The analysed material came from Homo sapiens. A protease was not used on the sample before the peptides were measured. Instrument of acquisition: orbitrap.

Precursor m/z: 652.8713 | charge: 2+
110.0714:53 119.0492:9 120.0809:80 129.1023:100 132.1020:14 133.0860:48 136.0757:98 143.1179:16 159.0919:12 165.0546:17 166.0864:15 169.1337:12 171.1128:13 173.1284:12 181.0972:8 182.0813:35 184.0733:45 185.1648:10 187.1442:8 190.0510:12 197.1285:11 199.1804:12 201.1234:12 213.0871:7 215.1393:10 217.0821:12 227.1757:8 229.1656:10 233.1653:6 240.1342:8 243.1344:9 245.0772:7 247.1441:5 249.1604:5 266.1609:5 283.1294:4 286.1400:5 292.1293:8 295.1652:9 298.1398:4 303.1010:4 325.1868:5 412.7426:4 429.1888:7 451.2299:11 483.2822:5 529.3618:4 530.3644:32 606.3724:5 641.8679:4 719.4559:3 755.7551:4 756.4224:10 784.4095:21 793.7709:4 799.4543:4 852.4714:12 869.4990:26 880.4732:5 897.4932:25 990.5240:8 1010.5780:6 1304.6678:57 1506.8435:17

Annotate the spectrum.
182.0813 y1
295.1652 y2
292.1293 b2
429.1888 b3
784.4095 b6
897.4932 b7
1010.5780 b8
880.4732 b7-NH3
869.4990 a7
110.0714 imm H
136.0757 imm Y

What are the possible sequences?
YQHKNLLILY
Confidence: almost certain
Other candidates: none close

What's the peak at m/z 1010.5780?
Ion: b8. m/z: 1010.5780. Corresponds to the first 8 residues (YQHKNLLI), charge 1+.

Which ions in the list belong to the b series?
b2, b3, b6, b7 and b8.

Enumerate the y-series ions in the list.
y1 and y2.